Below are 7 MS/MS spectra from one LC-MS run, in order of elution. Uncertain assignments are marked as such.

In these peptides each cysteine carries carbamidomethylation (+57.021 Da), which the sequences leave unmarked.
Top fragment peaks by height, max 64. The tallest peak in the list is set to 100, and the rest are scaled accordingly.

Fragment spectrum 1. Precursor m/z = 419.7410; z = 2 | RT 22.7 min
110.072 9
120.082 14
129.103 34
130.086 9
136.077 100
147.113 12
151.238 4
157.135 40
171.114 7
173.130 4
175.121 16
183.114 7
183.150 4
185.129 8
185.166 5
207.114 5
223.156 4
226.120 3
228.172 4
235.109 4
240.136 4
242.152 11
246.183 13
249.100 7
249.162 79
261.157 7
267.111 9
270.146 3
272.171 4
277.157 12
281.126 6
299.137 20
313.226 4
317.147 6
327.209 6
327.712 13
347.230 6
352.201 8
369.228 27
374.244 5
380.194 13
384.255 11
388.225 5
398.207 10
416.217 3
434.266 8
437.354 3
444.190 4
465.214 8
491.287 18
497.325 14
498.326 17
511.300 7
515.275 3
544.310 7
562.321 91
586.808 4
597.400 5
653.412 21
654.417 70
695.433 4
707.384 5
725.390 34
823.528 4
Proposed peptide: LYAGSTVK
Confidence: 99%
Chemical formula: C38H63N9O12; Calculated mass: 837.4596 Da; Observed mass: 837.467 Da
Identified fragments:
110.072 9 ?
120.082 14 ?
129.103 34 y1-H2O
130.086 9 y1-NH3
136.077 100 Y immonium
147.113 12 y1
151.238 4 ?
157.135 40 ?
171.114 7 ?
173.130 4 ?
175.121 16 ?
183.114 7 ?
183.150 4 ?
185.129 8 ?
185.166 5 ?
207.114 5 internal YA-CO
223.156 4 ?
226.120 3 ?
228.172 4 y2-H2O
235.109 4 internal YA
240.136 4 ?
242.152 11 ?
246.183 13 y2
249.100 7 ?
249.162 79 a2
261.157 7 ?
267.111 9 ?
270.146 3 ?
272.171 4 ?
277.157 12 b2
281.126 6 ?
299.137 20 ?
313.226 4 ?
317.147 6 internal AGST
327.209 6 ?
327.712 13 ?
347.230 6 y3
352.201 8 ?
369.228 27 ?
374.244 5 ?
380.194 13 ?
384.255 11 ?
388.225 5 ?
398.207 10 ?
416.217 3 ?
434.266 8 y4
437.354 3 ?
444.190 4 ?
465.214 8 ?
491.287 18 y5
497.325 14 ?
498.326 17 ?
511.300 7 ?
515.275 3 ?
544.310 7 y6-H2O
562.321 91 y6
586.808 4 ?
597.400 5 ?
653.412 21 ?
654.417 70 ?
695.433 4 ?
707.384 5 y7-H2O
725.390 34 y7
823.528 4 ?
Apparently also in the isolation window: AIGVKPPR/2 at m/z 419.27, with y1 175.12, b2 185.13, b3 242.15, y2 272.17, y3 369.23, y4 497.33, y6 653.41

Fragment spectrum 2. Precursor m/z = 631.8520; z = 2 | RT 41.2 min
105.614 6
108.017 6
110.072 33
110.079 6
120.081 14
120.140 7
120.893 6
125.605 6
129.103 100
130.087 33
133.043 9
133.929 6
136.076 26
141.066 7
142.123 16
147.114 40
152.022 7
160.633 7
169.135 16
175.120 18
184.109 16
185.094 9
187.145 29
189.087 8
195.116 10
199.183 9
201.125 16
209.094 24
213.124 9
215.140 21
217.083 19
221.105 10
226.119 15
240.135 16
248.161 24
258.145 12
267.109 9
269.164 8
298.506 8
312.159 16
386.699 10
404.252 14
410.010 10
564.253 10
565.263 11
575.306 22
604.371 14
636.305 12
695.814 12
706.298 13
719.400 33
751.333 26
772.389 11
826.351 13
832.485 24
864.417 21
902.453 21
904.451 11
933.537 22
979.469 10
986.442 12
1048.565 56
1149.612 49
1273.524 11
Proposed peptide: ITDTLDSIKEK
Confidence: 99%
Chemical formula: C54H95N13O21; Calculated mass: 1261.6765 Da; Observed mass: 1261.689 Da
Identified fragments:
105.614 6 ?
108.017 6 ?
110.072 33 ?
110.079 6 ?
120.081 14 ?
120.140 7 ?
120.893 6 ?
125.605 6 ?
129.103 100 y1-H2O
130.087 33 y1-NH3
133.043 9 ?
133.929 6 ?
136.076 26 ?
141.066 7 ?
142.123 16 ?
147.114 40 y1
152.022 7 ?
160.633 7 ?
169.135 16 ?
175.120 18 ?
184.109 16 ?
185.094 9 ?
187.145 29 a2
189.087 8 ?
195.116 10 ?
199.183 9 ?
201.125 16 ?
209.094 24 ?
213.124 9 ?
215.140 21 b2
217.083 19 ?
221.105 10 ?
226.119 15 ?
240.135 16 ?
248.161 24 ?
258.145 12 y2-H2O
267.109 9 ?
269.164 8 ?
298.506 8 ?
312.159 16 b3-H2O
386.699 10 ?
404.252 14 y3
410.010 10 ?
564.253 10 ?
565.263 11 ?
575.306 22 y10 2+
604.371 14 y5
636.305 12 ?
695.814 12 ?
706.298 13 ?
719.400 33 y6
751.333 26 ?
772.389 11 ?
826.351 13 ?
832.485 24 y7
864.417 21 ?
902.453 21 ?
904.451 11 ?
933.537 22 y8
979.469 10 ?
986.442 12 ?
1048.565 56 y9
1149.612 49 y10
1273.524 11 ?

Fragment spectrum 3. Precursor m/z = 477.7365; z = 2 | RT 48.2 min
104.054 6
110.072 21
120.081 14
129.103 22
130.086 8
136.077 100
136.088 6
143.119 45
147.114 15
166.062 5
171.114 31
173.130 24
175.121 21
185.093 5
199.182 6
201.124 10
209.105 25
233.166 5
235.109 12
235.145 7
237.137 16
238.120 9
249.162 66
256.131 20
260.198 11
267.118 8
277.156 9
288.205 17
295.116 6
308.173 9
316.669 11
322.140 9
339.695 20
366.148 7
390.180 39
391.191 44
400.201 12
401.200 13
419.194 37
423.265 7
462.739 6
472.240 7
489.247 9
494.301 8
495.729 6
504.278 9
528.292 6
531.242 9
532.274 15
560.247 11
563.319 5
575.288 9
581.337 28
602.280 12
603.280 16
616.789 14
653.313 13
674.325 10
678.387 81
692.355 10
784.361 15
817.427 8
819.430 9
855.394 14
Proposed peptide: VAMDDYLK
Confidence: 99%
Chemical formula: C42H67N9O14S; Calculated mass: 953.4528 Da; Observed mass: 953.458 Da
Identified fragments:
104.054 6 M immonium
110.072 21 ?
120.081 14 ?
129.103 22 y1-H2O
130.086 8 y1-NH3
136.077 100 Y immonium
136.088 6 ?
143.119 45 a2
147.114 15 y1
166.062 5 ?
171.114 31 b2
173.130 24 ?
175.121 21 ?
185.093 5 ?
199.182 6 ?
201.124 10 ?
209.105 25 ?
233.166 5 ?
235.109 12 ?
235.145 7 ?
237.137 16 ?
238.120 9 ?
249.162 66 ?
256.131 20 ?
260.198 11 y2
267.118 8 ?
277.156 9 ?
288.205 17 ?
295.116 6 ?
308.173 9 ?
316.669 11 ?
322.140 9 ?
339.695 20 ?
366.148 7 ?
390.180 39 ?
391.191 44 ?
400.201 12 ?
401.200 13 ?
419.194 37 y7-H2O 2+
423.265 7 y3
462.739 6 ?
472.240 7 ?
489.247 9 ?
494.301 8 ?
495.729 6 ?
504.278 9 ?
528.292 6 ?
531.242 9 ?
532.274 15 ?
560.247 11 ?
563.319 5 ?
575.288 9 ?
581.337 28 ?
602.280 12 ?
603.280 16 ?
616.789 14 ?
653.313 13 y5
674.325 10 ?
678.387 81 ?
692.355 10 ?
784.361 15 y6
817.427 8 ?
819.430 9 ?
855.394 14 y7

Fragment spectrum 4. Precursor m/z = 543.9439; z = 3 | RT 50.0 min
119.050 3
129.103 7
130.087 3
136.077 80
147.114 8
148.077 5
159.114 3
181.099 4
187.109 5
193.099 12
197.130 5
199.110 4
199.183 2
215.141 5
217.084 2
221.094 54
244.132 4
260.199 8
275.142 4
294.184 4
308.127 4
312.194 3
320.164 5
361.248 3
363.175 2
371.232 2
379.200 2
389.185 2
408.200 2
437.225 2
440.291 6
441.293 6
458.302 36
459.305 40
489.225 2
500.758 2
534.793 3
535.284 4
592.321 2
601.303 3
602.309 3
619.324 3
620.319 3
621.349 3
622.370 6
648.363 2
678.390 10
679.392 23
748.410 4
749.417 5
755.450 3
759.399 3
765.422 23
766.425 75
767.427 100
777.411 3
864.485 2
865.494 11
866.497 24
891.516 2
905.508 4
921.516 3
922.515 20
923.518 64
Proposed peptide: EISSAAAHSQPFAWK
Confidence: 60%
Observed mass: 1628.810 Da
Identified fragments:
119.050 3 ?
129.103 7 y1-H2O
130.087 3 y1-NH3
136.077 80 ?
147.114 8 y1
148.077 5 ?
159.114 3 ?
181.099 4 ?
187.109 5 ?
193.099 12 ?
197.130 5 ?
199.110 4 ?
199.183 2 ?
215.141 5 a2
217.084 2 ?
221.094 54 ?
244.132 4 ?
260.199 8 ?
275.142 4 ?
294.184 4 ?
308.127 4 ?
312.194 3 ?
320.164 5 ?
361.248 3 ?
363.175 2 ?
371.232 2 ?
379.200 2 ?
389.185 2 ?
408.200 2 ?
437.225 2 ?
440.291 6 ?
441.293 6 ?
458.302 36 ?
459.305 40 ?
489.225 2 ?
500.758 2 y8 2+
534.793 3 ?
535.284 4 ?
592.321 2 ?
601.303 3 ?
602.309 3 ?
619.324 3 ?
620.319 3 ?
621.349 3 ?
622.370 6 ?
648.363 2 y5
678.390 10 ?
679.392 23 ?
748.410 4 ?
749.417 5 ?
755.450 3 ?
759.399 3 ?
765.422 23 ?
766.425 75 ?
767.427 100 ?
777.411 3 ?
864.485 2 ?
865.494 11 ?
866.497 24 ?
891.516 2 ?
905.508 4 ?
921.516 3 ?
922.515 20 ?
923.518 64 ?

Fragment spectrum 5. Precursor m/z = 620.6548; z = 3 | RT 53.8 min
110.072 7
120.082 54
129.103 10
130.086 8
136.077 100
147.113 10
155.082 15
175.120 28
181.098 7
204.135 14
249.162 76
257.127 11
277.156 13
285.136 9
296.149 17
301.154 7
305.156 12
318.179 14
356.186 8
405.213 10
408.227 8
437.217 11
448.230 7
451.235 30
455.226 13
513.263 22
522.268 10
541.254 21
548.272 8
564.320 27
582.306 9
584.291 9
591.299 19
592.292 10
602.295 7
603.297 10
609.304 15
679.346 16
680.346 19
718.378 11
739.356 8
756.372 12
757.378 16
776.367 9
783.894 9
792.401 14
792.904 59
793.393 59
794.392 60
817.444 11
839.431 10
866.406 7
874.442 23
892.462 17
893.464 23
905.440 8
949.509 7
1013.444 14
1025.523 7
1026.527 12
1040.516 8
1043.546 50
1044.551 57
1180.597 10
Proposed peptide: LYGAQFHPEVGLTENGK
Confidence: 99%
Chemical formula: C84H126N22O26; Calculated mass: 1858.9214 Da; Observed mass: 1858.943 Da
Identified fragments:
110.072 7 H immonium
120.082 54 F immonium
129.103 10 y1-H2O
130.086 8 y1-NH3
136.077 100 Y immonium
147.113 10 y1
155.082 15 ?
175.120 28 ?
181.098 7 ?
204.135 14 y2
249.162 76 a2
257.127 11 internal GAQ
277.156 13 b2
285.136 9 internal FH
296.149 17 ?
301.154 7 y3-NH3
305.156 12 ?
318.179 14 y3
356.186 8 ?
405.213 10 b4
408.227 8 ?
437.217 11 ?
448.230 7 ?
451.235 30 ?
455.226 13 ?
513.263 22 y10-H2O 2+
522.268 10 y10 2+
541.254 21 ?
548.272 8 y5
564.320 27 ?
582.306 9 ?
584.291 9 ?
591.299 19 b11-H2O 2+
592.292 10 ?
602.295 7 ?
603.297 10 ?
609.304 15 ?
679.346 16 ?
680.346 19 b6
718.378 11 y7
739.356 8 ?
756.372 12 ?
757.378 16 ?
776.367 9 ?
783.894 9 y15-NH3 2+
792.401 14 y15 2+
792.904 59 ?
793.393 59 ?
794.392 60 ?
817.444 11 y8
839.431 10 ?
866.406 7 ?
874.442 23 ?
892.462 17 ?
893.464 23 ?
905.440 8 ?
949.509 7 ?
1013.444 14 ?
1025.523 7 y10-H2O
1026.527 12 y10-NH3
1040.516 8 ?
1043.546 50 y10
1044.551 57 y10 M+1
1180.597 10 y11

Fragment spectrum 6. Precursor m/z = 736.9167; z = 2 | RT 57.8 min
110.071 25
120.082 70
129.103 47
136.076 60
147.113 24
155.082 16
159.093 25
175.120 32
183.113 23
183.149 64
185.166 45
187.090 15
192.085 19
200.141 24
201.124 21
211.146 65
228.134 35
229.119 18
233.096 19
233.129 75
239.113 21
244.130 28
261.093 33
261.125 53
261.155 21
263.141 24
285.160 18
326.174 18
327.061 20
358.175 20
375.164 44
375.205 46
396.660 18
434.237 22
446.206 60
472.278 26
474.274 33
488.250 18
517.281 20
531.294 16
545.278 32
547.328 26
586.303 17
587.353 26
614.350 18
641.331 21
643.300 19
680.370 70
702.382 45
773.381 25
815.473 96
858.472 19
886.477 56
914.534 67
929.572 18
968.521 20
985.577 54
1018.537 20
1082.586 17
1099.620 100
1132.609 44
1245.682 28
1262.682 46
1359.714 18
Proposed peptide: IPYNAVLDLVNNK
Confidence: 99%
Chemical formula: C67H109N17O20; Calculated mass: 1471.8035 Da; Observed mass: 1471.819 Da
Identified fragments:
110.071 25 ?
120.082 70 ?
129.103 47 y1-H2O
136.076 60 Y immonium
147.113 24 y1
155.082 16 ?
159.093 25 ?
175.120 32 ?
183.113 23 ?
183.149 64 a2
185.166 45 ?
187.090 15 ?
192.085 19 ?
200.141 24 ?
201.124 21 internal LD-CO
211.146 65 b2
228.134 35 ?
229.119 18 internal LD
233.096 19 ?
233.129 75 internal PY-CO
239.113 21 ?
244.130 28 y2-NH3
261.093 33 ?
261.125 53 internal PY
261.155 21 y2
263.141 24 ?
285.160 18 ?
326.174 18 ?
327.061 20 ?
358.175 20 y3-NH3
375.164 44 ?
375.205 46 y3
396.660 18 ?
434.237 22 ?
446.206 60 internal PYNA
472.278 26 ?
474.274 33 y4
488.250 18 b4
517.281 20 ?
531.294 16 ?
545.278 32 internal PYNAV
547.328 26 ?
586.303 17 ?
587.353 26 y5
614.350 18 ?
641.331 21 b6-NH3
643.300 19 ?
680.370 70 y12 2+
702.382 45 y6
773.381 25 ?
815.473 96 y7
858.472 19 a8
886.477 56 b8
914.534 67 y8
929.572 18 ?
968.521 20 ?
985.577 54 y9
1018.537 20 ?
1082.586 17 y10-NH3
1099.620 100 y10
1132.609 44 ?
1245.682 28 ?
1262.682 46 y11
1359.714 18 y12

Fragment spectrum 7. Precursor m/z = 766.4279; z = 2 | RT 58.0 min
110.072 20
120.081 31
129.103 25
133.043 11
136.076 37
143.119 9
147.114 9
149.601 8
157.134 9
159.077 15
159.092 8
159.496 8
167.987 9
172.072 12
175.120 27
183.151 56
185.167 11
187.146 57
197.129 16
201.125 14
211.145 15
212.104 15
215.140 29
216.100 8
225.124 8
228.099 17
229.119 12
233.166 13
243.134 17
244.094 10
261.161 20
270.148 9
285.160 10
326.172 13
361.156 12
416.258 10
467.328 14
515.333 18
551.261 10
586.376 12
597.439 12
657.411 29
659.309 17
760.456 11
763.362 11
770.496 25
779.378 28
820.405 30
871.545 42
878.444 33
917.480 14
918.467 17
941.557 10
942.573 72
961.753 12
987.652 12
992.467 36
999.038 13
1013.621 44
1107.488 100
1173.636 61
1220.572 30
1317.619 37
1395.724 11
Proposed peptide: SASLCAATLAAVLQR
Confidence: 90%
Chemical formula: C64H114N20O21S; Calculated mass: 1530.8188 Da; Observed mass: 1530.841 Da
Identified fragments:
110.072 20 ?
120.081 31 ?
129.103 25 ?
133.043 11 C(cam) immonium
136.076 37 ?
143.119 9 ?
147.114 9 ?
149.601 8 ?
157.134 9 ?
159.077 15 b2
159.092 8 ?
159.496 8 ?
167.987 9 ?
172.072 12 ?
175.120 27 y1
183.151 56 ?
185.167 11 ?
187.146 57 ?
197.129 16 ?
201.125 14 ?
211.145 15 ?
212.104 15 ?
215.140 29 ?
216.100 8 ?
225.124 8 ?
228.099 17 b3-H2O
229.119 12 ?
233.166 13 ?
243.134 17 ?
244.094 10 ?
261.161 20 ?
270.148 9 ?
285.160 10 ?
326.172 13 ?
361.156 12 internal SLC
416.258 10 y3
467.328 14 ?
515.333 18 y4
551.261 10 ?
586.376 12 y5
597.439 12 ?
657.411 29 y6
659.309 17 ?
760.456 11 ?
763.362 11 ?
770.496 25 y7
779.378 28 ?
820.405 30 ?
871.545 42 y8
878.444 33 ?
917.480 14 ?
918.467 17 ?
941.557 10 ?
942.573 72 y9
961.753 12 ?
987.652 12 ?
992.467 36 ?
999.038 13 ?
1013.621 44 y10
1107.488 100 ?
1173.636 61 y11
1220.572 30 ?
1317.619 37 ?
1395.724 11 ?
Apparently also in the isolation window: TIPIDGDFFSYTR/2 at m/z 766.38, with b2 215.14, y6 820.41, y9 1107.49, y10 1220.57, y11 1317.62

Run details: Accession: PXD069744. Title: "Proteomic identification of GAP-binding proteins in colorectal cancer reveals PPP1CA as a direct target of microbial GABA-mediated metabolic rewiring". The specimen is from Homo sapiens. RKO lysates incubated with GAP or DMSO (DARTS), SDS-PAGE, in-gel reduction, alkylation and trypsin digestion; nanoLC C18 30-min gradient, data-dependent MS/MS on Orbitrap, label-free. Protease used: trypsin. For these measurements the instrument was Orbitrap Fusion Lumos and fragmentation was done by HCD.